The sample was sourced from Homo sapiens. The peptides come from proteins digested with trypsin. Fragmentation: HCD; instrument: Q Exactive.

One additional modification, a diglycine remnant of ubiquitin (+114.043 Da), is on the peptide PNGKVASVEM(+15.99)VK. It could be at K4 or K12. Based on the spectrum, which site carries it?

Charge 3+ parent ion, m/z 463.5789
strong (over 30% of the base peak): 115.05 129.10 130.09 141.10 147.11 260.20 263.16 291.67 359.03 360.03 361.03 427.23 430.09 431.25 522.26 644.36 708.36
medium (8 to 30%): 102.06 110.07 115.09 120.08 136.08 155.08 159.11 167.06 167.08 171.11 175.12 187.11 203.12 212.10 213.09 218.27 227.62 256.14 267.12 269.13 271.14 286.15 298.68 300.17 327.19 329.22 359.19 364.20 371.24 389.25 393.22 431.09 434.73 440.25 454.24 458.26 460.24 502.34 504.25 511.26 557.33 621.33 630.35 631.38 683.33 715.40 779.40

The site is K4: PNGK(+114.04)VASVEM(+15.99)VK. Localization to K4 is in line with y1 at 147.11, y4 at 522.26 and y6 at 708.36; localization to K12 is not.

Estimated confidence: very high, 99%
Peak labels: 102.06: E immonium | 129.10: y1-H2O | 130.09: y1-NH3 | 147.11: y1 | 212.10: b2 | 256.14: b4²⁺ | 269.13: b3 | 329.22: y3-CH4SO | 393.22: y3 | 458.26: y4-CH4SO | 504.25: y4-H2O | 511.26: b4 | 522.26: y4 | 557.33: y5-CH4SO | 621.33: y5 | 644.36: y6-CH4SO | 708.36: y6 | 715.40: y7-CH4SO | 779.40: y7